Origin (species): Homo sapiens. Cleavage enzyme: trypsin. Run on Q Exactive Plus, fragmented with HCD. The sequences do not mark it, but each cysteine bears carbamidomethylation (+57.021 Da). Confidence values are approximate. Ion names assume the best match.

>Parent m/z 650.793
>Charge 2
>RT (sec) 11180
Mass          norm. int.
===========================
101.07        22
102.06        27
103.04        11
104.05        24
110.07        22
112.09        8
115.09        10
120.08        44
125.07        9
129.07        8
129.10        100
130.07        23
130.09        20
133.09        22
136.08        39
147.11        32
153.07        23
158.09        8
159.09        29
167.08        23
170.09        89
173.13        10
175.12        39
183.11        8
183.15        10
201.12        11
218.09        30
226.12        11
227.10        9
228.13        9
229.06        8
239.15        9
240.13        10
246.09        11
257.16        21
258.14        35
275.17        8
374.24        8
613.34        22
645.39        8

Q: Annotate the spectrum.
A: y1 +K = 147.11, y2 +Q = 275.17, y3 +V = 374.24, y6 +ASL = 645.39, b2 +NM = 246.09, y1-H2O = 129.10, y1-NH3 = 130.09, y2-H2O = 257.16, y2-NH3 = 258.14, b2-NH3 = 229.06, a2 = 218.09, imm Q = 101.07, imm M = 104.05, imm W = 159.09

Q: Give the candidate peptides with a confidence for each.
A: NMGS[Phospho]WASLVQK
Confidence: 98%

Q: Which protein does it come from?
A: Bromodomain-containing protein 4 (BRD4, O60885), residues 1198 to 1208.

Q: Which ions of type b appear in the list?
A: b2.